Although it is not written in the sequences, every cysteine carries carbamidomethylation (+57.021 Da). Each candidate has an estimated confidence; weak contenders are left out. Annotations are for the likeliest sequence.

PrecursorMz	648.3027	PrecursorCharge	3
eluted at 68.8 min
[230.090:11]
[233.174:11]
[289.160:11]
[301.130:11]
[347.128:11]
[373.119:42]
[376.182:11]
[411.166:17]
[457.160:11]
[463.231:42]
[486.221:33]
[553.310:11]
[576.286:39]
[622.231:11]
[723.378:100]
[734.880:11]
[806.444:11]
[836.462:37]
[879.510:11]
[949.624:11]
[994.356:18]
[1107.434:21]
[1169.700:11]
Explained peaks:
* 289.160 = y2 +NR
* 463.231 = y4 +SS
* 723.378 = y6 +FL
* 836.462 = y7 +I
* 734.880 = y12(2+)
* 622.231 = b5
* 994.356 = b8 +PCD
* 1107.434 = b9 +L
* 457.160 = b4-H2O
* 373.119 = int(PCD)
Candidate: EDETFPCDLIFLSSNR
Confidence: 0.90
Modifications: only the fixed ones
Precursor error: +4.3 ppm
Bonds covered: 7 of 15
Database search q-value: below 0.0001
Order not shown by the fragments: E1-T4, P6-D8, F11-L12, N15-R16

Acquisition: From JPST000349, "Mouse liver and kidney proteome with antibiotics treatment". Derived from Mus musculus. The study asks how dysbiosis (altered gut flora, for example after antibiotic treatment) changes protein levels in mouse liver and kidney, focusing on drug-metabolizing enzymes and transporters relevant to pharmacokinetics. Digestion of the proteins employed trypsin. Measurements were performed with TripleTOF 5600 as the instrument.